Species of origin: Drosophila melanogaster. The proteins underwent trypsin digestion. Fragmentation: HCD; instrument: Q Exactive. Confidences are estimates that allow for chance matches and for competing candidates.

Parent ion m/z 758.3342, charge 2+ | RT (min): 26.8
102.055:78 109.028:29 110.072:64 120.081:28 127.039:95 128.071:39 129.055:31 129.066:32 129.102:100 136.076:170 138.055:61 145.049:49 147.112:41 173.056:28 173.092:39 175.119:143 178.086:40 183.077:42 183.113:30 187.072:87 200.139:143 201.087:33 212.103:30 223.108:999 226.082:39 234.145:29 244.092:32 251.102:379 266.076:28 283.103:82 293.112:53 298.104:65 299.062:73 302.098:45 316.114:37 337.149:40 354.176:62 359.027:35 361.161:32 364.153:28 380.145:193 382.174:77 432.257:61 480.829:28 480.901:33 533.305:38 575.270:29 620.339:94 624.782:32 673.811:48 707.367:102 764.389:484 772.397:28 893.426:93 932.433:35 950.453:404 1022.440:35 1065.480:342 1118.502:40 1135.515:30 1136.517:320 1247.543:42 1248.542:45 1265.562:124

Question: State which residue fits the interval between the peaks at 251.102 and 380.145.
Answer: They sit 129.043 apart, and that matches glutamate (E) (residue mass 129.043).

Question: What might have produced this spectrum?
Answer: SYEADGEGSSTGTVR - confident, 99%

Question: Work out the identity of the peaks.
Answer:
Imm-E: 102.06
Imm-Y: 136.08
internal DG: 173.06
internal EA-CO: 173.09
y1: 175.12
internal EA-H2O: 183.08
internal AD: 187.07
internal EA: 201.09
a2: 223.11
internal ADG: 244.09
b2: 251.10
internal YE: 293.11
internal EAD-H2O: 298.10
internal DGE: 302.10
internal EAD: 316.11
internal YEA: 364.15
b3: 380.15
y4: 432.26
y5: 533.31
y6: 620.34
y7: 707.37
y8: 764.39
y9: 893.43
y10: 950.45
y11: 1065.48
y12-H2O: 1118.50
y12: 1136.52
y13-H2O: 1247.54
y13-NH3: 1248.54
y13: 1265.56